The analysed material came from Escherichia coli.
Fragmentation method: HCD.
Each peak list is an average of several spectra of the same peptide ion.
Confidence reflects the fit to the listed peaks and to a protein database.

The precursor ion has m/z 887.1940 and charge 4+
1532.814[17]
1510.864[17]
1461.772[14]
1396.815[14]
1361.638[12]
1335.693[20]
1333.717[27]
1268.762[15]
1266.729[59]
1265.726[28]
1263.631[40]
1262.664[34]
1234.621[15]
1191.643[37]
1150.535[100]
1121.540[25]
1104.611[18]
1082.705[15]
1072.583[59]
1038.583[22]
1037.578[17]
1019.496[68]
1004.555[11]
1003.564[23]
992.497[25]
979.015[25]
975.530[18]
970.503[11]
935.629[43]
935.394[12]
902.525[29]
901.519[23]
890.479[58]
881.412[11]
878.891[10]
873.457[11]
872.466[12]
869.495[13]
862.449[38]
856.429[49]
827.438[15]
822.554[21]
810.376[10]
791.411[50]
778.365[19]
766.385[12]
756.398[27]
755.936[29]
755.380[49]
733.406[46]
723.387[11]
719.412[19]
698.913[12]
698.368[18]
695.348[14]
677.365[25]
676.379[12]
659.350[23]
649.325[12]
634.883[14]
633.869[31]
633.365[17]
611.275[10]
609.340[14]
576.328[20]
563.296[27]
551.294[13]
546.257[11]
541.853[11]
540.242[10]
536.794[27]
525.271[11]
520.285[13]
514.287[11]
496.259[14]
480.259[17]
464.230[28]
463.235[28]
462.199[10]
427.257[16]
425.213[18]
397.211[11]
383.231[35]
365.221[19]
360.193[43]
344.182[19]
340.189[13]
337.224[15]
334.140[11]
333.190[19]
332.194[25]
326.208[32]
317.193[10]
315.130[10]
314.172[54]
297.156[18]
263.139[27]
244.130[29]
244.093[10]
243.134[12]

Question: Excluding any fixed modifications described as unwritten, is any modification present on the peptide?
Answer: No reportable modification.

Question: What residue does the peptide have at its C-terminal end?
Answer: K (lysine).

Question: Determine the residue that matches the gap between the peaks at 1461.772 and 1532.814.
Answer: A gap of 71.042 fits alanine (A), residue mass 71.037.

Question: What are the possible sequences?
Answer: AELLSYQDNNNVLDPQAQAQAASTLVNTLMGQK (near certain, 99%)

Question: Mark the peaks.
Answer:
297.156: int PQA
314.172: b3
332.194: y3
425.213: int PQAQ
427.257: b4
463.235: y4
496.259: int PQAQA
514.287: b5
791.411: y7
872.466: y8-H2O
873.457: y8-NH3
890.479: y8
970.503: y19-NH3++
979.015: y19++
1003.564: y9
1004.555: y9 M+1
1104.611: y10
1191.643: y11
1333.717: y13
1361.638: b12
1461.772: y14
1532.814: y15

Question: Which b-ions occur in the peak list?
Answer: b3, b4, b5 and b12.

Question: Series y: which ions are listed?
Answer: y3, y4, y7, y8, y9, y10, y11, y13, y14, y15 and y19.

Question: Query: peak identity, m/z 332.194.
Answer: mz=332.194; ion=y3; description=the last 3 residues (GQK), charge 1+